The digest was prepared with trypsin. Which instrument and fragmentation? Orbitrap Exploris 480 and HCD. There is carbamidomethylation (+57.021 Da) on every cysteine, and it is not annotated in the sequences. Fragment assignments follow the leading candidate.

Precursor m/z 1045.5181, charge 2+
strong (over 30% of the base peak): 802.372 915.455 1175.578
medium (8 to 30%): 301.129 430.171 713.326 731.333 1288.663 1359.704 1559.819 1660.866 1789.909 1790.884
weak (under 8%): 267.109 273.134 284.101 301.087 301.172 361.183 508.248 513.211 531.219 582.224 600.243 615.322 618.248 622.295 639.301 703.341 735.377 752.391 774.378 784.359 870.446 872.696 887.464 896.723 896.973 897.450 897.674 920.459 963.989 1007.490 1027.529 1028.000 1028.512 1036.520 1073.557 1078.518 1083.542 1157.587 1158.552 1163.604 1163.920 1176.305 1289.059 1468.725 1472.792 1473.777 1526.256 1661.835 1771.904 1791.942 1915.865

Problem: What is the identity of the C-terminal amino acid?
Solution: R, arginine.

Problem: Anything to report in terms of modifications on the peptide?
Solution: No reportable modification.

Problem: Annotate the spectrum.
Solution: 361.18 is y3 +GER | 508.25 is y4 +F | 622.30 is y5 +N | 735.38 is y6 +L | 920.46 is y8 +GQ | 1007.49 is y9 +S | 1078.52 is y10 +A | 1175.58 is y11 +P | 1288.66 is y12 +L | 1359.70 is y13 +A | 1472.79 is y14 +L | 1559.82 is y15 +S | 1660.87 is y16 +T | 1789.91 is y17 +E | 963.99 is y18++ +H | 301.13 is b2 +YH | 430.17 is b3 +E | 531.22 is b4 +T | 618.25 is b5 +S | 731.33 is b6 +L | 802.37 is b7 +A | 915.46 is b8 +L | 1083.54 is b10 +PA | 1468.73 is b14 | 1158.55 is y11-NH3 | 1771.90 is y17-H2O | 513.21 is b4-H2O | 600.24 is b5-H2O | 713.33 is b6-H2O | 784.36 is b7-H2O | 897.45 is b8-H2O | 273.13 is a2 | 703.34 is a6 | 774.38 is a7 | 887.46 is a8 | 1036.52 is parent-H2O++ | 267.11 is internal-HE

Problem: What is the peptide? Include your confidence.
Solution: YHETSLALPASGQLNFGER
Match confidence: 99%

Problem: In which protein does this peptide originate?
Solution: Lipoprotein (MXAN_0522, Q1DEY2), residues 392 to 410.